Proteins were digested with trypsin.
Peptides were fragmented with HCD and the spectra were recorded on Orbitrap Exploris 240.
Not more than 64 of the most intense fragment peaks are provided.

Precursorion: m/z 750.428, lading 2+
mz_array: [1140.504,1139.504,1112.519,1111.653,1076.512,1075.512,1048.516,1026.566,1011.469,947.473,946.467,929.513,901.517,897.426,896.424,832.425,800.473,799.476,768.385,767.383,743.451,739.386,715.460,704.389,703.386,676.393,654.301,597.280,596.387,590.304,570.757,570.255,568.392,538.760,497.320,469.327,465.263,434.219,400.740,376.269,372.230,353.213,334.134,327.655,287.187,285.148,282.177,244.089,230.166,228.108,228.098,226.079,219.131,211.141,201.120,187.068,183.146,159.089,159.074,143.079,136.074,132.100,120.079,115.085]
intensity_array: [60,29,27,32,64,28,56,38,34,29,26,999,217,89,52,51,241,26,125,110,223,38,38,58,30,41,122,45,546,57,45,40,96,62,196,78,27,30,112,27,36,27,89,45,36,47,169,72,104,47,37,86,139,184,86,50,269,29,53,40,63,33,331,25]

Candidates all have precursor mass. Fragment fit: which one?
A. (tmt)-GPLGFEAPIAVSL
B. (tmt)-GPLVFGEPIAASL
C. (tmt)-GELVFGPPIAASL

Option B, (tmt)-GPLVFGEPIAASL.

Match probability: 99%
Fragment annotation:
m/z 115.085: internal AA-CO
m/z 120.079: F immonium
m/z 132.100: y1
m/z 143.079: internal AA
m/z 159.074: internal AS
m/z 183.146: internal PL-CO
m/z 187.068: internal GE
m/z 201.120: y2-H2O
m/z 211.141: internal PL
m/z 219.131: y2
m/z 230.166: cleaved tag
m/z 282.177: internal PIA
m/z 287.187: b1
m/z 334.134: internal FGE
m/z 353.213: internal PIAA
m/z 469.327: a3
m/z 497.320: b3
m/z 568.392: a4
m/z 596.387: b4
m/z 715.460: a5
m/z 739.386: y8-H2O
m/z 743.451: b5
m/z 800.473: b6
m/z 901.517: a7
m/z 929.513: b7
m/z 1026.566: b8